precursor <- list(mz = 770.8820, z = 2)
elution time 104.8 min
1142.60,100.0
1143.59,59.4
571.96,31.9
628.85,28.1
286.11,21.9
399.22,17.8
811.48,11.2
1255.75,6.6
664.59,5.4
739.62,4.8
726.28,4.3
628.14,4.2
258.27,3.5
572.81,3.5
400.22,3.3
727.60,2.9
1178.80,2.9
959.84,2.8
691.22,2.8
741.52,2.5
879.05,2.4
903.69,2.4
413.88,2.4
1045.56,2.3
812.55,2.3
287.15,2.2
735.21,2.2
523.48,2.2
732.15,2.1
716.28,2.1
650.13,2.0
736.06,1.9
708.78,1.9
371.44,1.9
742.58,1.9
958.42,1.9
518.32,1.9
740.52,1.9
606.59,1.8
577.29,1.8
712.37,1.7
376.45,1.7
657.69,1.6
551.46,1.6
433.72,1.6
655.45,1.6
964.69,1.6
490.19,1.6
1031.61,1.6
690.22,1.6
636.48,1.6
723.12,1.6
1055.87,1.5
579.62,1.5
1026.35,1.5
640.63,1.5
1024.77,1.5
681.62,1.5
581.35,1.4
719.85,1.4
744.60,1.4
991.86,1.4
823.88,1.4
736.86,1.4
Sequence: DGLLPSFFSDVSEK
Match confidence: 99%
Close rivals: n/a
Formula: C70H105N15O24
Theoretical neutral mass: 1539.7457 Da
Error: +2.4 ppm
Share of listed intensity explained: 67%
Bonds covered: 6 of 13
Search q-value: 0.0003
Order not shown by the fragments: D1-L3, S6-F7, S9-V11, S12-K14
Labelled peaks:
1142.60,100.0 = y10
1143.59,59.4 = y10 M+1
571.96,31.9 = y10²⁺
628.85,28.1 = unassigned
286.11,21.9 = b3
399.22,17.8 = b4
811.48,11.2 = y7
1255.75,6.6 = y11
664.59,5.4 = y6
739.62,4.8 = unassigned
726.28,4.3 = unassigned
628.14,4.2 = unassigned
258.27,3.5 = unassigned
572.81,3.5 = unassigned
400.22,3.3 = b4 M+1
727.60,2.9 = unassigned
1178.80,2.9 = b11
959.84,2.8 = unassigned
691.22,2.8 = unassigned
741.52,2.5 = unassigned
879.05,2.4 = unassigned
903.69,2.4 = unassigned
413.88,2.4 = unassigned
1045.56,2.3 = y9
812.55,2.3 = y7 M+1
287.15,2.2 = unassigned
735.21,2.2 = unassigned
523.48,2.2 = y9²⁺
732.15,2.1 = unassigned
716.28,2.1 = unassigned
650.13,2.0 = unassigned
736.06,1.9 = unassigned
708.78,1.9 = unassigned
371.44,1.9 = unassigned
742.58,1.9 = unassigned
958.42,1.9 = unassigned
518.32,1.9 = unassigned
740.52,1.9 = unassigned
606.59,1.8 = unassigned
577.29,1.8 = unassigned
712.37,1.7 = unassigned
376.45,1.7 = unassigned
657.69,1.6 = unassigned
551.46,1.6 = unassigned
433.72,1.6 = unassigned
655.45,1.6 = unassigned
964.69,1.6 = unassigned
490.19,1.6 = unassigned
1031.61,1.6 = unassigned
690.22,1.6 = unassigned
636.48,1.6 = unassigned
723.12,1.6 = unassigned
1055.87,1.5 = unassigned
579.62,1.5 = unassigned
1026.35,1.5 = unassigned
640.63,1.5 = unassigned
1024.77,1.5 = unassigned
681.62,1.5 = unassigned
581.35,1.4 = unassigned
719.85,1.4 = unassigned
744.60,1.4 = unassigned
991.86,1.4 = unassigned
823.88,1.4 = unassigned
736.86,1.4 = unassigned

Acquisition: Organisms in this study: Triticum aestivum and [Pennisetum] glaucum subsp. monodii. Experimental condition: extract: total protein, SDS-PAGE pre-fractionated, in-gel tryptic digest. Digestion was done with trypsin. MS instrument: LTQ Orbitrap Elite | fragmentation: CID. Expect fragment mass errors of up to 0.5 m/z.